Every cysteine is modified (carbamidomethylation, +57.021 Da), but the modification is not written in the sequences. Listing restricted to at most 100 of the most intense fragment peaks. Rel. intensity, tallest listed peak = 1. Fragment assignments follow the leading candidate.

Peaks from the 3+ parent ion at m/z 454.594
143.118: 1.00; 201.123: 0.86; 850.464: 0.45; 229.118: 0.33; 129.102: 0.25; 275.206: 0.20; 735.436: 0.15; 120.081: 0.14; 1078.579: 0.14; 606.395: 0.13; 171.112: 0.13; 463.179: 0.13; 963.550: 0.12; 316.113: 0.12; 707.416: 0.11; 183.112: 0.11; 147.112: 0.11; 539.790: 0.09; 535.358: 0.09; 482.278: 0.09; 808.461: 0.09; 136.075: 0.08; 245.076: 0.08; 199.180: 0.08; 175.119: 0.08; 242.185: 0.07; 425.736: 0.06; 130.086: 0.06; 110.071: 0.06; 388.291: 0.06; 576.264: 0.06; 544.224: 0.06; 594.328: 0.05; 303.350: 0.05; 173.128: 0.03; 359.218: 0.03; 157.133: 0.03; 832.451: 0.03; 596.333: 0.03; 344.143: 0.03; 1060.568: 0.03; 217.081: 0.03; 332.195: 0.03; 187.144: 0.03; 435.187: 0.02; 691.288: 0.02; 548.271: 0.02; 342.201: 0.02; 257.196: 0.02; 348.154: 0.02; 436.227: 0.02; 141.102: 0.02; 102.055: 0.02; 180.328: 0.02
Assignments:
- 147.112: y1
- 275.206: y2
- 388.291: y3
- 535.358: y4
- 606.395: y5
- 735.436: y6
- 850.464: y7
- 425.736: y7++
- 963.550: y8
- 482.278: y8++
- 1078.579: y9
- 539.790: y9++
- 596.333: y10++
- 171.112: b2
- 129.102: y1-H2O
- 130.086: y1-NH3
- 257.196: y2-H2O
- 359.218: y6-H2O++
- 832.451: y7-H2O
- 1060.568: y9-H2O
- 143.118: a2
- 201.123: int(ID-CO)
- 217.081: int(DE-CO)
- 229.118: int(ID)
- 242.185: int(IK)
- 245.076: int(DE)
- 316.113: int(DEA)
- 332.195: int(AFI)
- 342.201: int(LID)
- 344.143: int(DID)
- 348.154: int(EAF)
- 463.179: int(DEAF)
- 102.055: immonium E
- 120.081: immonium F
Call: GLIDIDEAFIKK [high, 99%]
PTMs: none | Share of listed intensity explained: 83% | Cleavages seen: 10 of 11 | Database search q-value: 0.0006 | Stretches of unproven order: G1-L2

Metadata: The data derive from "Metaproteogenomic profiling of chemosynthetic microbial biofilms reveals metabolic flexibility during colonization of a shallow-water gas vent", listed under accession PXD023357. Experimental condition: organism: microbial mat metagenome (Epsilon- and Gammaproteobacteria); material: filamentous microbial biofilm; setting: shallow-water marine gas vent, about 3 m depth; extract: total protein, Laemmli buffer and urea, in-gel trypsin digest; method: label-free nanoLC-MS/MS, C18, Q Exactive HF, data-dependent acquisition. The protease used was trypsin.